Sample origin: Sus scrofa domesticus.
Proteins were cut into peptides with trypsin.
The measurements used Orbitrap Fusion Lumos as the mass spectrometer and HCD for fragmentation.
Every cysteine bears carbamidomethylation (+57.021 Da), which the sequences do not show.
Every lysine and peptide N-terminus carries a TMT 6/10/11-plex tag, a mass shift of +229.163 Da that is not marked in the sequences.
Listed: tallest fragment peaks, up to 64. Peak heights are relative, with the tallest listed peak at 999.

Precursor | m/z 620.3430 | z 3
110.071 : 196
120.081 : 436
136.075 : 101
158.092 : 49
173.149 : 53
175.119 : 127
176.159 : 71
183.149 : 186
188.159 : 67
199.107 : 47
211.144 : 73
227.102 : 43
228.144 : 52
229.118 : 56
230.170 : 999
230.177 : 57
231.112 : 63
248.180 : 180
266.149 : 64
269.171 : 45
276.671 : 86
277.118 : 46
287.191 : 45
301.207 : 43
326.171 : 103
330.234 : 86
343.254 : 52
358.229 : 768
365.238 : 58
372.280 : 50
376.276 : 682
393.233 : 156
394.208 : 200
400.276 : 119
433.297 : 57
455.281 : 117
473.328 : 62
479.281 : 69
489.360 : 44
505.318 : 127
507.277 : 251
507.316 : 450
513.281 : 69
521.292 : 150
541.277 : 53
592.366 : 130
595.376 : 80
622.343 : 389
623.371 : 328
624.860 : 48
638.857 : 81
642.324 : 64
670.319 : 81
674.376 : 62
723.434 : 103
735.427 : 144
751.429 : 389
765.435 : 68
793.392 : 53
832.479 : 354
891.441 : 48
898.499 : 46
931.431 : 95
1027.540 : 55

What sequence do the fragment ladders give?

The precursor has m/z 620.3430 and charge 3+, which gives a neutral mass of 1858.007 Da.

From the C-terminus, the y series, with water plus one proton (19.018) as its origin:
y1 376.276: +357.258 = K(+229.16)
y2 507.316: +131.040 = M
y3 622.343: +115.027 = D
y4 735.427: +113.084 = L/I
y5 832.479: +97.052 = P
The gap from the last y ion to the whole peptide (MH+) is 1026.54, which corresponds to a gap (residues unknown)

Start at 1.007 (a proton) and follow the b series from the N-terminus:
b1 358.229: +357.222 = Q with the terminal +229.16
b2 455.281: +97.052 = P
b4 623.371: +168.090 = possibly A + P
b5 751.429: +128.058 = Q
b6 898.499: +147.070 = F
b7 1027.540: +129.041 = E

Result: QP[gap 168.090]QFEPLDMK, incomplete where a mass is shown. Each L may be isoleucine.

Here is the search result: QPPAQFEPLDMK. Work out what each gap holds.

PA accounts for the 168.090 gap (calc. 168.090).
Peptide mass: 1858.006 Da (calculated).

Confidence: almost certain
Assigned peaks: Imm-F = 120.081, internal PL-CO = 183.149, internal EP-CO = 199.107, internal PL = 211.144, internal EP = 227.102, internal LD = 229.118, intact tag = 230.170, internal PPA = 266.149, internal FE = 277.118, internal PLD = 326.171, a1 = 330.234, b1 = 358.229, y1 = 376.276, internal PPAQ = 394.208, b2 = 455.281, y2 = 507.316, internal PPAQF = 541.277, a4 = 595.376, y3 = 622.343, b4 = 623.371, internal PPAQFE = 670.319, a5 = 723.434, y4 = 735.427, b5 = 751.429, y5 = 832.479, b6 = 898.499, b7 = 1027.540